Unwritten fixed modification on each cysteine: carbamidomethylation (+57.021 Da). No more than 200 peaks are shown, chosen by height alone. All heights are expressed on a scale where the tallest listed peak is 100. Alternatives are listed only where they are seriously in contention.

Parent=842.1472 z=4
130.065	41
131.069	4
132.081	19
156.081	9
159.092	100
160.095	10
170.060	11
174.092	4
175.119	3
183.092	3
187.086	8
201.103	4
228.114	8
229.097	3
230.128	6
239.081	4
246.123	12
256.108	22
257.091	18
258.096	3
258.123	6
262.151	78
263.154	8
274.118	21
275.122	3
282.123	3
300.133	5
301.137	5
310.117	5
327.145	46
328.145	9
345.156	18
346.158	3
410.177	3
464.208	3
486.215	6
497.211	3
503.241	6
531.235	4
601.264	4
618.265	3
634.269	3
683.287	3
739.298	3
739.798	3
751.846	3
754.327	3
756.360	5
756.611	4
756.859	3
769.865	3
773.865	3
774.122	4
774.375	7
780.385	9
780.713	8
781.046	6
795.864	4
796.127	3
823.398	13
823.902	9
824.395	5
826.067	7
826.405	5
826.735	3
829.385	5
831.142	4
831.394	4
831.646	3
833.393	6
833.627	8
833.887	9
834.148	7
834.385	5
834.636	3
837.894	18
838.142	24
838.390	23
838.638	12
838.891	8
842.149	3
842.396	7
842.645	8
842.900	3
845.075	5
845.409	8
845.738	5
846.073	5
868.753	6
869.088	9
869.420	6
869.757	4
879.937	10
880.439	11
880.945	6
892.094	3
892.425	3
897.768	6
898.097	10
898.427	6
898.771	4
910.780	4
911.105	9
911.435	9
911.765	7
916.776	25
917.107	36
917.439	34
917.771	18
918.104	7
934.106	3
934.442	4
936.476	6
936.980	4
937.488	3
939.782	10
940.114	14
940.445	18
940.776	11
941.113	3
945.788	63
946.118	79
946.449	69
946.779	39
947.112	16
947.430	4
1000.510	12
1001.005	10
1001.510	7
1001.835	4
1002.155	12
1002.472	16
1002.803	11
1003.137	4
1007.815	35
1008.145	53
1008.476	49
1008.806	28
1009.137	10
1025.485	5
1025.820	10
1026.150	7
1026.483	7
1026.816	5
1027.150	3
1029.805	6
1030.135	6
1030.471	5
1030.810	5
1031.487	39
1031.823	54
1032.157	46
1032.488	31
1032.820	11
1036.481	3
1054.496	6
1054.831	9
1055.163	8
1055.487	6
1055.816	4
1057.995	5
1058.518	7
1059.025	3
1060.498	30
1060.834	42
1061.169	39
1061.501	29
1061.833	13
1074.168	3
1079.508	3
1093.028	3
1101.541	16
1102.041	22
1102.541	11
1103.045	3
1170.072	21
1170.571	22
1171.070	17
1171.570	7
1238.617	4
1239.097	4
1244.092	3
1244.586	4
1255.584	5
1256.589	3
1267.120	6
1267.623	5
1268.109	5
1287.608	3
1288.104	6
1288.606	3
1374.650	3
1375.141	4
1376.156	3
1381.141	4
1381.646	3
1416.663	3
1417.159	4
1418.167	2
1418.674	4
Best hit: WSAWSGSAGHHSDQLLSFRPVLCANHSDSR (prob. 99%)
Modifications: only the fixed ones | Chemical formula: C145H213N47O45S | Calculated mass: 3364.5544 Da | Explained intensity: 73% | Bonds covered: 20 of 29 | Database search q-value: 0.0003 | Organism: Bos taurus | Neutral mass: 3364.560 Da | Order not fixed by the main ion series: S12-D13, S17-R19, P20-N25, S27-D28
Interpreted peaks:
| m/z | ion |
|---|---|
| 159.092 | imm(W) |
| 160.095 | imm(W) M+1 |
| 175.119 | y1 |
| 230.128 | int AW-CO |
| 246.123 | a2 |
| 256.108 | b2-H2O |
| 258.123 | int AW |
| 262.151 | y2 |
| 263.154 | y2 M+1 |
| 274.118 | b2 |
| 275.122 | b2 M+1 |
| 301.137 | y5 2+ |
| 327.145 | b3-H2O |
| 328.145 | b3-H2O M+1 |
| 345.156 | b3 |
| 346.158 | b3 M+1 |
| 410.177 | int ANHS |
| 464.208 | y4 |
| 503.241 | a4 |
| 531.235 | b4 |
| 601.264 | y5 |
| 618.265 | b5 |
| 739.298 | b14-NH3 2+ |
| 739.798 | b14-NH3 2+ M+1 |
| 773.865 | y28 4+ |
| 774.122 | y28 4+ M+1 |
| 774.375 | y28 4+ M+2 |
| 780.385 | y20 3+ |
| 780.713 | y20 3+ M+1 |
| 781.046 | y20 3+ M+2 |
| 823.398 | y14 2+ |
| 823.902 | y14 2+ M+1 |
| 826.067 | y21 3+ |
| 826.405 | y21 3+ M+1 |
| 826.735 | y21 3+ M+2 |
| 837.894 | precursor-NH3 4+ |
| 838.142 | precursor-NH3 4+ M+1 |
| 838.390 | precursor-NH3 4+ M+2 |
| 838.638 | precursor-NH3 4+ M+3 |
| 842.149 | precursor 4+ |
| 842.396 | precursor 4+ M+1 |
| 842.645 | precursor 4+ M+2 |
| 842.900 | precursor 4+ M+3 |
| 845.075 | y22 3+ |
| 845.409 | y22 3+ M+1 |
| 845.738 | y22 3+ M+2 |
| 846.073 | y22 3+ M+3 |
| 868.753 | y23 3+ |
| 869.088 | y23 3+ M+1 |
| 869.420 | y23 3+ M+2 |
| 869.757 | y23 3+ M+3 |
| 879.937 | y15 2+ |
| 880.439 | y15 2+ M+1 |
| 880.945 | y15 2+ M+2 |
| 897.768 | y24 3+ |
| 898.097 | y24 3+ M+1 |
| 898.427 | y24 3+ M+2 |
| 916.776 | y25 3+ |
| 917.107 | y25 3+ M+1 |
| 917.439 | y25 3+ M+2 |
| 917.771 | y25 3+ M+3 |
| 936.476 | y16 2+ |
| 936.980 | y16 2+ M+1 |
| 937.488 | y16 2+ M+2 |
| 945.788 | y26 3+ |
| 946.118 | y26 3+ M+1 |
| 946.449 | y26 3+ M+2 |
| 946.779 | y26 3+ M+3 |
| 1000.510 | y17 2+ |
| 1001.005 | y17 2+ M+1 |
| 1001.510 | y17 2+ M+2 |
| 1007.815 | y27 3+ |
| 1008.145 | y27 3+ M+1 |
| 1008.476 | y27 3+ M+2 |
| 1008.806 | y27 3+ M+3 |
| 1031.487 | y28 3+ |
| 1031.823 | y28 3+ M+1 |
| 1032.157 | y28 3+ M+2 |
| 1032.488 | y28 3+ M+3 |
| 1060.498 | y29 3+ |
| 1060.834 | y29 3+ M+1 |
| 1061.169 | y29 3+ M+2 |
| 1061.501 | y29 3+ M+3 |
| 1093.028 | y19-NH3 2+ |
| 1101.541 | y19 2+ |
| 1102.041 | y19 2+ M+1 |
| 1102.541 | y19 2+ M+2 |
| 1103.045 | y19 2+ M+3 |
| 1170.072 | y20 2+ |
| 1170.571 | y20 2+ M+1 |
| 1171.070 | y20 2+ M+2 |
| 1171.570 | y20 2+ M+3 |
| 1255.584 | y11 |
| 1256.589 | y11 M+1 |
| 1267.120 | y22 2+ |
| 1267.623 | y22 2+ M+1 |
| 1374.650 | y25 2+ |
| 1375.141 | y25 2+ M+1 |

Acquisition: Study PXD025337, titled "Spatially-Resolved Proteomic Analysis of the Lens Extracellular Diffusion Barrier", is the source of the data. This sample is of Bos taurus origin. The sample: material: lens cortex (laser capture microdissected). Digestion protease: trypsin. Note that the data were acquired on Q Exactive Plus with HCD fragmentation.